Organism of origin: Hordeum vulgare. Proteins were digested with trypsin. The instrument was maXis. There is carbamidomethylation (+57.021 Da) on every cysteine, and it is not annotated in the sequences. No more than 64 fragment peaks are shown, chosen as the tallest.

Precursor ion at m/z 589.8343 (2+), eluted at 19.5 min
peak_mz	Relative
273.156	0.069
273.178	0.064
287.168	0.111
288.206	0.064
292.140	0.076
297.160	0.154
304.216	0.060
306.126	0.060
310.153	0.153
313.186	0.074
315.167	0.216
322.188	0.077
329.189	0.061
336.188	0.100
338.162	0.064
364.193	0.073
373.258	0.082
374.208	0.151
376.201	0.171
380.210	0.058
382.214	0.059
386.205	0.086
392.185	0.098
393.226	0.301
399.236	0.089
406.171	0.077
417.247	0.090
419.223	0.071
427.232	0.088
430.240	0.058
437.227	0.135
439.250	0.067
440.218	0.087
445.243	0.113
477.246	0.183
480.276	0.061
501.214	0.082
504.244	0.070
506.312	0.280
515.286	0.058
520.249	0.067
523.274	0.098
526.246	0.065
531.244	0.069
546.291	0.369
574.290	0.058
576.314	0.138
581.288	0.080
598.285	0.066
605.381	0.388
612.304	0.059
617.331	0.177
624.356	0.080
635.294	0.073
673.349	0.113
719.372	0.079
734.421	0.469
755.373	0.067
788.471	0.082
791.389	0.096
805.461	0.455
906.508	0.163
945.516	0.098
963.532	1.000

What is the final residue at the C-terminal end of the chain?
R (arginine).

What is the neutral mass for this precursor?
1177.654 Da, found by subtracting 1.00728 from the m/z and multiplying the difference by 2.

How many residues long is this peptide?
11 residues long.

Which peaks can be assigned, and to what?
ion	m/z
y(9)+	963.532
y(6)+	734.421
y(7)+	805.461
y(5)+	605.381
a(6)+	546.291
y(3)+	393.226
y(4)+	506.312
y(3)-NH3+	376.201
y(8)+	906.508
b(4)+	374.208
b(5)+	445.243
b(7)+	673.349
y(9)-H2O+	945.516
a(5)+	417.247
b(5)-H2O+	427.232
b(3)+	273.156
b(6)+	574.290

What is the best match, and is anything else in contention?
SKGTAEVIFAR 0.99